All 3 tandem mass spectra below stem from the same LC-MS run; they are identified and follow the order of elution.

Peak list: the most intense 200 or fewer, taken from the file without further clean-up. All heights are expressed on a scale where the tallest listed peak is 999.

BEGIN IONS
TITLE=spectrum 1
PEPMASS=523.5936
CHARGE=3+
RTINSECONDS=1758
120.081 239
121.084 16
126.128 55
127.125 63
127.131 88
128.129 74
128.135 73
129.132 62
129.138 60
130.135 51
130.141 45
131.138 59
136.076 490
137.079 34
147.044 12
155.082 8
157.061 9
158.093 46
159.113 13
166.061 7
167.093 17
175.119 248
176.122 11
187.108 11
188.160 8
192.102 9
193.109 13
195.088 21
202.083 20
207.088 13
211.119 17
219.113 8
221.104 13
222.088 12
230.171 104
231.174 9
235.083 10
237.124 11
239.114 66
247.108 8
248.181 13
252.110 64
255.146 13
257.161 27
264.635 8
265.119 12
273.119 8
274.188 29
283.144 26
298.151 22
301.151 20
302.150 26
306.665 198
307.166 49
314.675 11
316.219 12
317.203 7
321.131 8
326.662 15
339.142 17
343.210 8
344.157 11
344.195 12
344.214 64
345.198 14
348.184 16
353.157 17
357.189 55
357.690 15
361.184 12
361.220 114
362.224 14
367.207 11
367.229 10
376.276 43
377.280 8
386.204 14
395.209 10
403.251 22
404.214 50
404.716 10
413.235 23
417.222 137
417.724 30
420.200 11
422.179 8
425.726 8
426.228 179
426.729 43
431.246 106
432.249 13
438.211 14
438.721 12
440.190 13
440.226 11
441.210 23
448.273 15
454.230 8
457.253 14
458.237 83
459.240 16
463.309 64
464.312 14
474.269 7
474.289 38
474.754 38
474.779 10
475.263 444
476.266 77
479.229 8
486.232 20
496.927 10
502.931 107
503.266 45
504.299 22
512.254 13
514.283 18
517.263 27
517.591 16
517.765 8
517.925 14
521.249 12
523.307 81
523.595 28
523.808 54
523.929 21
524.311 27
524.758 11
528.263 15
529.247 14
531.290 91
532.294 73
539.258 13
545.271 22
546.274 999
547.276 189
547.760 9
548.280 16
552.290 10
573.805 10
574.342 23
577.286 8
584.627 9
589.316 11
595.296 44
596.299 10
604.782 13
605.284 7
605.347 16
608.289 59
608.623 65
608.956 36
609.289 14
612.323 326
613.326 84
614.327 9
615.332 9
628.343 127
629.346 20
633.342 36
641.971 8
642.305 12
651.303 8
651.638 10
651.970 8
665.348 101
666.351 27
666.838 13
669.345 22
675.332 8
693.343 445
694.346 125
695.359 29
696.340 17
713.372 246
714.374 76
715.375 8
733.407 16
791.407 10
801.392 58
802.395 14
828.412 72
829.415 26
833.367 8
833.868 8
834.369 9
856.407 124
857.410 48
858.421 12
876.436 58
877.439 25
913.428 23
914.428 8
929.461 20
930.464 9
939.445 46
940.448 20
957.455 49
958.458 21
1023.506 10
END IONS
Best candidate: (tmt)-NSDFYTHNSVR
Estimated confidence: high
Also possible: none in contention
Labelled peaks: 175.119 y1, 274.188 y2, 361.220 y3, 475.263 y4, 612.323 y5, 306.665 y5(2+), 713.372 y6, 357.189 y6(2+), 876.436 y7, 438.721 y7(2+), 1023.506 y8, 512.254 y8(2+), 344.214 b1, 431.246 b2, 546.274 b3, 693.343 b4, 856.407 b5, 957.455 b6, 547.760 b7(2+), 604.782 b8(2+), 158.093 y1-17, 257.161 y2-17, 343.210 y3-18, 344.195 y3-17, 457.253 y4-18, 458.237 y4-17, 595.296 y5-17, 298.151 y5-17(2+), 695.359 y6-18, 696.340 y6-17, 348.184 y6-18(2+), 413.235 b2-18, 528.263 b3-18, 529.247 b3-17, 675.332 b4-18, 939.445 b6-18, 316.219 a1, 403.251 a2, 665.348 a4, 828.412 a5, 929.461 a6, 523.595 prec(3+), 159.113 internal-SV-28, 187.108 internal-SV, 202.083 internal-NS, 211.119 internal-TH-28, 221.104 internal-TH-18, 237.124 internal-YT-28, 239.114 internal-TH, 247.108 internal-YT-18, 252.110 internal-HN, 265.119 internal-YT, 301.151 internal-NSV, 321.131 internal-HNS-18, 339.142 internal-HNS, 353.157 internal-THN, 438.211 internal-HNSV, 440.190 internal-THNS, 120.081 imm. F, 136.076 imm. Y, 230.171 cleaved tag, 126.128 reporter, 127.125 reporter, 127.131 reporter, 128.129 reporter, 128.135 reporter, 129.132 reporter, 129.138 reporter, 130.135 reporter, 130.141 reporter, 131.138 reporter, 121.084 imm. F 13C, 137.079 imm. Y 13C, 176.122 y1 13C, 231.174 cleaved tag 13C, 307.166 y5(2+) 13C, 357.690 y6(2+) 13C, 362.224 y3 13C, 432.249 b2 13C, 459.240 y4-17 13C, 476.266 y4 13C, 523.929 prec(3+) 13C, 547.276 b3 13C, 548.280 b3 13C2, 596.299 y5-17 13C, 605.284 b8(2+) 13C, 613.326 y5 13C, 614.327 y5 13C2, 666.351 a4 13C, 694.346 b4 13C, 714.374 y6 13C, 715.375 y6 13C2, 829.415 a5 13C, 857.410 b5 13C, 858.421 b5 13C2, 877.439 y7 13C, 930.464 a6 13C, 940.448 b6-18 13C, 958.458 b6 13C

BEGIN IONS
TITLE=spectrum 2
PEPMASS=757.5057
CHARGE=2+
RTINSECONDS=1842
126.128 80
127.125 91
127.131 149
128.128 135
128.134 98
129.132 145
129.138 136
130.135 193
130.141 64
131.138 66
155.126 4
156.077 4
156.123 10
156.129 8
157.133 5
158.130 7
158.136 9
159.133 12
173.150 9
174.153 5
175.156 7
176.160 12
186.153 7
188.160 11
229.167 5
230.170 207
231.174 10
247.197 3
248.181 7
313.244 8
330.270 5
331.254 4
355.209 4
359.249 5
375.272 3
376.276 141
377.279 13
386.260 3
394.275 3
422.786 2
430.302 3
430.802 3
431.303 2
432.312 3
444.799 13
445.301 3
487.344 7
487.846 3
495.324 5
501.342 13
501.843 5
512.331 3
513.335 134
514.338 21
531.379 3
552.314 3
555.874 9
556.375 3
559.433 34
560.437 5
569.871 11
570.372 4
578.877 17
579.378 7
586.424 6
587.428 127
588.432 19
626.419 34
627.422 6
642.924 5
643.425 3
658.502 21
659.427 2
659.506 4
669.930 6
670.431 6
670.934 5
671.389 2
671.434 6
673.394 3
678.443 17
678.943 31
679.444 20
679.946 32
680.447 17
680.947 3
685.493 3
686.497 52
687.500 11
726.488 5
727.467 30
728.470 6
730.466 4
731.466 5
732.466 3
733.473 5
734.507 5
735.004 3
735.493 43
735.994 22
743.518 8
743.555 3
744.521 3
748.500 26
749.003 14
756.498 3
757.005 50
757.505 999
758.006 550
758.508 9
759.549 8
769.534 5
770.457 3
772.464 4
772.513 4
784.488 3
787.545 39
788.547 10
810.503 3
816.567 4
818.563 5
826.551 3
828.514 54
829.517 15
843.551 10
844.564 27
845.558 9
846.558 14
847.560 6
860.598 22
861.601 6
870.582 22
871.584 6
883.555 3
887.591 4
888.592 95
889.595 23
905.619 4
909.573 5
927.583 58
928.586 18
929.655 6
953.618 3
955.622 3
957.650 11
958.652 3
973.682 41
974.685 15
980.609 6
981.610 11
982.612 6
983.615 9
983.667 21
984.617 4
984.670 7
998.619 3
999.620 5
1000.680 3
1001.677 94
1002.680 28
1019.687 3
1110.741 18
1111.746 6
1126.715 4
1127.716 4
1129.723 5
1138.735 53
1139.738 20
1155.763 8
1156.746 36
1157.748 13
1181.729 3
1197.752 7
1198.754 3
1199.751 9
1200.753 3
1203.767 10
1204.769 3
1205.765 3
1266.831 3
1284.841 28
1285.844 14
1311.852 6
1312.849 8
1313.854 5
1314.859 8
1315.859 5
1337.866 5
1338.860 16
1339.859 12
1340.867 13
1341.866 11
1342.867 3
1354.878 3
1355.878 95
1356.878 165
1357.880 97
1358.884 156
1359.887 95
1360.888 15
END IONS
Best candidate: (tmt)-K(tmt)VTTIHK(tmt)
Estimated confidence: high
Also possible: none in contention
Labelled peaks: 376.276 y1, 513.335 y2, 626.419 y3, 727.467 y4, 828.514 y5, 927.583 y6, 587.428 b1, 686.497 b2, 787.545 b3, 888.592 b4, 444.799 b4(2+), 1001.677 b5, 501.342 b5(2+), 1138.735 b6, 569.871 b6(2+), 359.249 y1-17, 495.324 y2-18, 810.503 y5-18, 909.573 y6-18, 769.534 b3-18, 870.582 b4-18, 983.667 b5-18, 559.433 a1, 658.502 a2, 759.549 a3, 860.598 a4, 973.682 a5, 1110.741 a6, 748.500 prec-18(2+), 757.505 prec(2+), 230.170 cleaved tag, 126.128 reporter, 127.125 reporter, 127.131 reporter, 128.128 reporter, 128.134 reporter, 129.132 reporter, 129.138 reporter, 130.135 reporter, 130.141 reporter, 131.138 reporter, 231.174 cleaved tag 13C, 377.279 y1 13C, 445.301 b4(2+) 13C, 501.843 b5(2+) 13C, 514.338 y2 13C, 560.437 a1 13C, 570.372 b6(2+) 13C, 588.432 b1 13C, 627.422 y3 13C, 659.506 a2 13C, 687.500 b2 13C, 728.470 y4 13C, 749.003 prec-18(2+) 13C, 758.006 prec(2+) 13C, 758.508 prec(2+) 13C2, 788.547 b3 13C, 829.517 y5 13C, 861.601 a4 13C, 871.584 b4-18 13C, 889.595 b4 13C, 928.586 y6 13C, 974.685 a5 13C, 984.670 b5-18 13C, 1002.680 b5 13C, 1111.746 a6 13C, 1139.738 b6 13C

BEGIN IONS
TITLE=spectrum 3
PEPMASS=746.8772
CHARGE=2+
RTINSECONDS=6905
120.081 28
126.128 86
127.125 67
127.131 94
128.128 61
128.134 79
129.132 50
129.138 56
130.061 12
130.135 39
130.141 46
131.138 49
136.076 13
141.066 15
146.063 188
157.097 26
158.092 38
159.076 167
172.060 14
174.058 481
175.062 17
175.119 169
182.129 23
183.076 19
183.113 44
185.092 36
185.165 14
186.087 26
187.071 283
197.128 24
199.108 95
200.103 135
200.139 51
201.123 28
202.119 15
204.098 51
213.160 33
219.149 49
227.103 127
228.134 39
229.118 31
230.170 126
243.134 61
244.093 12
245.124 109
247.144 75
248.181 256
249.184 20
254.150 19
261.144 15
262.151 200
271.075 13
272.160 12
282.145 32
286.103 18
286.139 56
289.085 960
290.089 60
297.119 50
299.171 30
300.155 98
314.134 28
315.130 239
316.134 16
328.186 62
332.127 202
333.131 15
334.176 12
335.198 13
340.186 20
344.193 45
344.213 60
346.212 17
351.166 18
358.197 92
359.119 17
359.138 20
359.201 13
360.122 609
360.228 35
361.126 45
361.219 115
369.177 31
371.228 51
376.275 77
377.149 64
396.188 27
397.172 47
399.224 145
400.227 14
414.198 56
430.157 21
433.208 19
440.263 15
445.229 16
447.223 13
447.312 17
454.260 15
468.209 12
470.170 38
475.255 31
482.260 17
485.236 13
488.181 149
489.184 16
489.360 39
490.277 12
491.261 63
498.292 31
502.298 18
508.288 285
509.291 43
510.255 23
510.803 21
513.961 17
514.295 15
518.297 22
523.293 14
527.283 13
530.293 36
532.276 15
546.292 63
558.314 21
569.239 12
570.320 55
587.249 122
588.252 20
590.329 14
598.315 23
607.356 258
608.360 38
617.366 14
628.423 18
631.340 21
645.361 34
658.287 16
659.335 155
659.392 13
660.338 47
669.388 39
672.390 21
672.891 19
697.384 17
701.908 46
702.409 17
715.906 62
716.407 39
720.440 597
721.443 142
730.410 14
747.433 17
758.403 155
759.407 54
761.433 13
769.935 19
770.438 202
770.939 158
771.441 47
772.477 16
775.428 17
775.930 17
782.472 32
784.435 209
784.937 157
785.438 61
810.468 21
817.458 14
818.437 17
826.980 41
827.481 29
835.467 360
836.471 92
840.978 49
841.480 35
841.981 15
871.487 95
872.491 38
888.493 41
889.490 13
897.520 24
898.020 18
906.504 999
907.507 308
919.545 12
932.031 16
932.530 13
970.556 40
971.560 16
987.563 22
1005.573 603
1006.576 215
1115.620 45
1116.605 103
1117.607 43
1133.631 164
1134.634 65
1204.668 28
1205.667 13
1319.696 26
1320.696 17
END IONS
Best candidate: (ac)-MDAQVADIVFVSR
Estimated confidence: high
Also possible: none in contention
Labelled peaks: 175.119 y1, 262.151 y2, 361.219 y3, 508.288 y4, 607.356 y5, 720.440 y6, 835.467 y7, 906.504 y8, 1005.573 y9, 1133.631 y10, 1204.668 y11, 1319.696 y12, 174.058 b1, 289.085 b2, 360.122 b3, 488.181 b4, 587.249 b5, 658.287 b6, 158.092 y1-17, 245.124 y2-17, 344.193 y3-17, 490.277 y4-18, 491.261 y4-17, 590.329 y5-17, 817.458 y7-18, 818.437 y7-17, 888.493 y8-18, 987.563 y9-18, 1115.620 y10-18, 1116.605 y10-17, 558.314 y10-18(2+), 271.075 b2-18, 470.170 b4-18, 569.239 b5-18, 146.063 a1, 332.127 a3, 159.076 internal-DA-28, 185.165 internal-IV-28, 187.071 internal-DA, 200.103 internal-AQ, 200.139 internal-QV-28, 201.123 internal-DI-28, 213.160 internal-IV, 219.149 internal-VF-28, 228.134 internal-QV, 229.118 internal-DI, 247.144 internal-VF, 286.139 internal-VAD, 299.171 internal-AQV, 300.155 internal-ADI, 315.130 internal-DAQ, 328.186 internal-DIV, 334.176 internal-FVS, 346.212 internal-VFV, 360.228 internal-IVF, 399.224 internal-VADI, 414.198 internal-DAQV, 475.255 internal-DIVF, 120.081 imm. F, 126.128 reporter, 127.125 reporter, 127.131 reporter, 128.128 reporter, 128.134 reporter, 129.132 reporter, 129.138 reporter, 130.135 reporter, 130.141 reporter, 131.138 reporter, 175.062 b1 13C, 290.089 b2 13C, 316.134 internal-DAQ 13C, 333.131 a3 13C, 361.126 b3 13C, 400.227 internal-VADI 13C, 489.184 b4 13C, 509.291 y4 13C, 588.252 b5 13C, 608.360 y5 13C, 721.443 y6 13C, 836.471 y7 13C, 889.490 y8-18 13C, 907.507 y8 13C, 1006.576 y9 13C, 1117.607 y10-17 13C, 1134.634 y10 13C, 1205.667 y11 13C, 1320.696 y12 13C

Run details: The sample was obtained from Drosophila melanogaster. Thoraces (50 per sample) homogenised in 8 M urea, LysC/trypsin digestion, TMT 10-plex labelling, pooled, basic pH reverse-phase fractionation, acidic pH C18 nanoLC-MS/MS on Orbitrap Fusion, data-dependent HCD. Conditions of this sample: run type: fraction series; strain: w1118; material: thorax (skeletal muscle), male; mixed conditions: age 1 week and 8 weeks; fraction: 12. Digestion: trypsin. Note that the data were acquired on Orbitrap Fusion with HCD fragmentation.